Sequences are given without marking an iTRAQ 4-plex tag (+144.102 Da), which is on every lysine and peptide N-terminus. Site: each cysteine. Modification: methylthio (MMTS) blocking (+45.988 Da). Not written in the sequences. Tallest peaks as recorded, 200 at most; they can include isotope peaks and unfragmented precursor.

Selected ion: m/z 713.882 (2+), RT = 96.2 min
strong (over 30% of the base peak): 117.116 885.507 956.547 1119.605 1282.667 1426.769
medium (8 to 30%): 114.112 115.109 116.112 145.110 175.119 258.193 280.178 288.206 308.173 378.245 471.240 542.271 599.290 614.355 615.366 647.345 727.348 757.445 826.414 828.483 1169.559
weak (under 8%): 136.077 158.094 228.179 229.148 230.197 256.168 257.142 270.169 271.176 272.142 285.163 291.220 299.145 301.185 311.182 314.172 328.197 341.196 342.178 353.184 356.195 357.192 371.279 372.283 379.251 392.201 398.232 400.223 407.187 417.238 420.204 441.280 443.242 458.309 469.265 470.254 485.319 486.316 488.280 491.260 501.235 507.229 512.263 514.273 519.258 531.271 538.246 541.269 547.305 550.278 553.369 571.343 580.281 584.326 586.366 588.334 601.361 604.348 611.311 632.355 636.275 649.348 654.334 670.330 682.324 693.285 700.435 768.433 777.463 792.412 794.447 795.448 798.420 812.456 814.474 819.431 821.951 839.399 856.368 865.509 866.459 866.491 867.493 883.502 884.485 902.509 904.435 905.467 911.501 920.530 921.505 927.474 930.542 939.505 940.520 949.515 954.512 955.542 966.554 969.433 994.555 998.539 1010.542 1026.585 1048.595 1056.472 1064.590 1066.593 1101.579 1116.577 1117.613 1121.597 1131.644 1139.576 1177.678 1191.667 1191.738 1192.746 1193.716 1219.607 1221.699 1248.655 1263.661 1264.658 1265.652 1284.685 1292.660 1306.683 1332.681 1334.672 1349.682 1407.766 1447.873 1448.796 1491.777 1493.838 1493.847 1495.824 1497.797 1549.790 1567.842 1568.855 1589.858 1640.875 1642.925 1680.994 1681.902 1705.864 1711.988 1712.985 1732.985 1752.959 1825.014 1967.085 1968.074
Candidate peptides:
- YYAGAGVIAEIR (confidence 0.99)
Modified residues: only the fixed ones | Monoisotopic mass: 1425.7738 Da | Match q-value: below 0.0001 | From protein: Small ribosomal subunit protein uS8 (rpsH, B5ELZ3) | Residues: 66-77 | Protein's organism: Acidithiobacillus ferrooxidans
Annotated peaks:
mz,ion
114.112,tag reporter
115.109,tag reporter
116.112,tag reporter
117.116,tag reporter
136.077,imm Y
145.110,intact tag
158.094,y1-17
175.119,y1
271.176,y2-17
280.178,a1
288.206,y2
308.173,b1
400.223,y3-17
417.238,y3
443.242,a2
471.240,b2
488.280,y4
514.273,a3
542.271,b3
584.326,y5-17
599.290,b4
601.361,y5
670.330,b5
700.435,y6
727.348,b6
757.445,y7
798.420,a7
826.414,b7
828.483,y8
885.507,y9
911.501,a8
921.505,b8-18
939.505,b8
956.547,y10
1010.542,b9
1101.579,y11-18
1119.605,y11
1139.576,b10
1426.769,parent

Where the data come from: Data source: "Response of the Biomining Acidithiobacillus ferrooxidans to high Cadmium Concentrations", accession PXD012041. Sample species: Acidithiobacillus ferrooxidans ATCC 53993. Recorded for this sample: strain: ATCC 53993; material: cells; itraq mix: control (114), adapted to 100 mM CdSO4 (115), 60 min shock in 75 mM CdSO4 (116). Cleaved with trypsin. Data acquired on TripleTOF 5600.